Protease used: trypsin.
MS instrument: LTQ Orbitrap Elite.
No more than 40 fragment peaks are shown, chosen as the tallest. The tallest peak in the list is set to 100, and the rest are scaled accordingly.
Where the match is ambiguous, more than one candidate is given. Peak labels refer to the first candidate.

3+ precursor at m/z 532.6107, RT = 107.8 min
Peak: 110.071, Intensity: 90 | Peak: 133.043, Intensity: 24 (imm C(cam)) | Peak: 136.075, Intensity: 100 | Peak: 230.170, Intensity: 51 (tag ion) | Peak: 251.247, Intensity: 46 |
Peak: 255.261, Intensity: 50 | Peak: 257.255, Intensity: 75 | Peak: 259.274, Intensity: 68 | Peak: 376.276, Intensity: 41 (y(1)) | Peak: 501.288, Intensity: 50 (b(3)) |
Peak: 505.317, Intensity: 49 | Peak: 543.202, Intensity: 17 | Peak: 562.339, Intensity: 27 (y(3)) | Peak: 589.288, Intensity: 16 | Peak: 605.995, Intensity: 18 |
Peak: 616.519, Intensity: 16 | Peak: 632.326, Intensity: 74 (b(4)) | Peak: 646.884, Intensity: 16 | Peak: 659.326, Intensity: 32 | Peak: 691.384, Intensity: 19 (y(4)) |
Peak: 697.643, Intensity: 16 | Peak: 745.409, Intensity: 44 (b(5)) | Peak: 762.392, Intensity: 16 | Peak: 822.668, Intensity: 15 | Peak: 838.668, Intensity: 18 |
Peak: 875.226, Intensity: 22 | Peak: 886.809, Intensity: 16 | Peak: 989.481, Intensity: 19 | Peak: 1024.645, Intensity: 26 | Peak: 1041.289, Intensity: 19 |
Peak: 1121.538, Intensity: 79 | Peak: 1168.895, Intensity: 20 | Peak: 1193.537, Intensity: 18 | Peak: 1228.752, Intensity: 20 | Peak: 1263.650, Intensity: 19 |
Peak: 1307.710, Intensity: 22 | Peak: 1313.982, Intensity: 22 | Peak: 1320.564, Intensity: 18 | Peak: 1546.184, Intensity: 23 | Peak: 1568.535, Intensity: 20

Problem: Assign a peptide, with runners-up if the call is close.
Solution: [TMT6plex]-AEAMLC[Carbamidomethyl]EADK[TMT6plex] [very strong]

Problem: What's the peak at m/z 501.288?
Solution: mz=501.288; ion=b(3); description=the first 3 residues (AEA), charge 1+

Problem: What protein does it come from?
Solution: Plastin-3 (MGAL_10B016256, A0A8B6C763), residues 329 to 338.

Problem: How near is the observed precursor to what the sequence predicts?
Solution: A theoretical m/z of 532.6106 puts the error at +0.1 ppm.